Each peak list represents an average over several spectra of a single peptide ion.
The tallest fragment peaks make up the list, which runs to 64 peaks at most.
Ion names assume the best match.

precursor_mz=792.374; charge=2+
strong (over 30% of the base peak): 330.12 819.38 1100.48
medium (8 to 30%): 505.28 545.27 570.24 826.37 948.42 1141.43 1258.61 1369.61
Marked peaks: 826.37 [y6], 1141.43 [y9 +EEG], 1369.61 [y11 +DL], 330.12 [b3 +TID]
Assignment: TIDLEEGWAFM[Oxidation]QK (0.80) / TIDLEEGW[Oxidation]AFMQK (0.10)
Too few site-determining ions to place the modification firmly.

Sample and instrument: Sample organism: Zea mays. Fragmentation was done with HCD. The fragment scans are low resolution (about ±0.5 m/z).